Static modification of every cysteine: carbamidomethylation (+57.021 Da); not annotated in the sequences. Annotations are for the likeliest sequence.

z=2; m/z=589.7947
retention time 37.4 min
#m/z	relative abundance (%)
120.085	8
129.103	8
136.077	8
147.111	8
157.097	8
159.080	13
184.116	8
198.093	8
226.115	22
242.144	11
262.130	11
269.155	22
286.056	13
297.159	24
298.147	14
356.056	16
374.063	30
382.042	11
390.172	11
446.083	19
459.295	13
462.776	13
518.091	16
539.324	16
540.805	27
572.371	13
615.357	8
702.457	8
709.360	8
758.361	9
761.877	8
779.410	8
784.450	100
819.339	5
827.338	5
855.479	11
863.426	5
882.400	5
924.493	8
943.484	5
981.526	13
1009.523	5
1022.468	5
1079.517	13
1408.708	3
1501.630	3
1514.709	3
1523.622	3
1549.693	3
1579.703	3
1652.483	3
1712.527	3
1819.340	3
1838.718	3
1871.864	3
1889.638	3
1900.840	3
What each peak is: [(147.11, "y1"), (459.30, "y5"), (572.37, "y6"), (784.45, "y8"), (855.48, "y9"), (1022.47, "y10"), (1079.52, "y11"), (157.10, "b2"), (924.49, "y10-H3PO4"), (981.53, "y11-H3PO4"), (226.12, "b3-H3PO4"), (297.16, "b4-H3PO4"), (129.10, "a2"), (540.81, "precursor-H3PO4++")]
ID: VGS[Phospho]APDLAGLAK (0.99)
Chemical formula: C48H84N13O19P; Precursor mass error: +0.4 ppm; Backbone bonds with an ion: 7 of 11; Observed mass: 1177.575 Da

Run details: Experimental condition: organism: Hordeum vulgare; strain: Golden Promise; material: embryo; extract: phosphopeptide enrichment (HAMMOC, titania). Protein digestion was performed with trypsin. Mass spectrometer: TripleTOF 5600.